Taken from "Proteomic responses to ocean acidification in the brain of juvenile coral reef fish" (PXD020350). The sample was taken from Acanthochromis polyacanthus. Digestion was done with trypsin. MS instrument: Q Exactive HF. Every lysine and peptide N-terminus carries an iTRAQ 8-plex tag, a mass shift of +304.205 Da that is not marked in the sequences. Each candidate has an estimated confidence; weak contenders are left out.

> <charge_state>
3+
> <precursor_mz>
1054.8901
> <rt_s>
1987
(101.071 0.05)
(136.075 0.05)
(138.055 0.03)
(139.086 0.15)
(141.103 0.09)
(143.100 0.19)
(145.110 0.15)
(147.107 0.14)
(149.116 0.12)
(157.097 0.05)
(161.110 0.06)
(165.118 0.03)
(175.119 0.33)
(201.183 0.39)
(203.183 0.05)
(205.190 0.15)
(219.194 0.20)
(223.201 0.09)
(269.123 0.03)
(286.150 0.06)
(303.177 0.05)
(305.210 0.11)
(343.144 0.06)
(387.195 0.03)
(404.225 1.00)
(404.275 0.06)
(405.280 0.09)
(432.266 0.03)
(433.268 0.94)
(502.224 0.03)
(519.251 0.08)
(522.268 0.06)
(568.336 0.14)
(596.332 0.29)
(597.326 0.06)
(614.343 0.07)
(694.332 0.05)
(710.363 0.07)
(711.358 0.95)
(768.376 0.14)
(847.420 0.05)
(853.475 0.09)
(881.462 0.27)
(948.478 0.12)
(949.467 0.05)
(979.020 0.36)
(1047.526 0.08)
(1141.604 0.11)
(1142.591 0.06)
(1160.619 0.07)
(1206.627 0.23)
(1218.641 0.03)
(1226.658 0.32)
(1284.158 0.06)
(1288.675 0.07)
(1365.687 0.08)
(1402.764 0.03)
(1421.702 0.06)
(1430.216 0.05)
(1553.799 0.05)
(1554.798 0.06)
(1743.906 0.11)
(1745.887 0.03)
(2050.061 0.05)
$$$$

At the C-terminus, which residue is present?
Arginine (R).

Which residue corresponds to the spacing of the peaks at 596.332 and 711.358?
The gap amounts to 115.026; the matching residue is asparagine (N) with deamidation at residue mass 115.027.

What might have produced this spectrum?
QYN[Deamidated]GIPLDGRPMNIQLVTSQIDTQR
Reliability: secure

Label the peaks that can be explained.
101.071 imm Q, 136.075 imm Y, 175.119 y1+, 286.150 y2-NH3+, 303.177 y2+, 305.210 whole tag, 343.144 int(PMN), 387.195 y3-NH3+, 404.225 y3+, 405.280 a1+, 433.268 b1+, 502.224 y4-NH3+, 519.251 y4+, 568.336 a2+, 596.332 b2+, 694.332 b3-NH3+, 711.358 b3+, 768.376 b4+, 847.420 y7+, 881.462 b5+, 948.478 y8+, 979.020 y17++, 1047.526 y9+, 1141.604 y20++, 1160.619 y10+, 1206.627 b8+, 1226.658 y22++, 1284.158 y23++, 1288.675 y11+, 1365.687 y24++, 1743.906 y15+

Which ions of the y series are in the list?
y1, y2, y3, y4, y7, y8, y9, y10, y11, y15, y17, y20, y22, y23 and y24.